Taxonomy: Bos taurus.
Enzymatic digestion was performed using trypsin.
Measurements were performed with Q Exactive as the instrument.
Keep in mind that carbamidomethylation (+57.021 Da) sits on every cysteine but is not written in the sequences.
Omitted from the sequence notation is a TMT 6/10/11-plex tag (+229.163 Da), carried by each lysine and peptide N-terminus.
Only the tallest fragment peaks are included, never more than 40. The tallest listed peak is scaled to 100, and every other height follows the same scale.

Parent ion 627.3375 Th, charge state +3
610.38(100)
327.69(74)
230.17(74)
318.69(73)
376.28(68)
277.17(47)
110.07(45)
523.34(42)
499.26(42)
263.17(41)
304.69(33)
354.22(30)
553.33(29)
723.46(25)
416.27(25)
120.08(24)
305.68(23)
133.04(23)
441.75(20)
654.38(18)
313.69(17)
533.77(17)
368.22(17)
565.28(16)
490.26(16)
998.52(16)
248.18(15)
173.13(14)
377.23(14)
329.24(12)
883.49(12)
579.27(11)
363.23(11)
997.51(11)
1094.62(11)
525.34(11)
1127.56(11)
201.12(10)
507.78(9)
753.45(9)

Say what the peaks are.
y1 at 376.28; y2 at 523.34; y3 at 610.38; y4 at 723.46; y5 at 883.49; y6 at 998.52; y7 at 1127.56; b1 at 329.24; b2 at 416.27; b3 at 553.33; b3++ at 277.17; b4 at 654.38; b4++ at 327.69; b5 at 753.45; b5++ at 377.23; b6++ at 441.75; b7 at 997.51; b7++ at 499.26; b8++ at 579.27; b4-H2O++ at 318.69; b5-H2O++ at 368.22; b7-H2O++ at 490.26; a3 at 525.34; int TV-CO at 173.13; int TV at 201.12; immonium H at 110.07; immonium F at 120.08; immonium C(cam) at 133.04; whole tag at 230.17

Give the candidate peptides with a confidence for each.
VSHTVEDCLSFK - 99%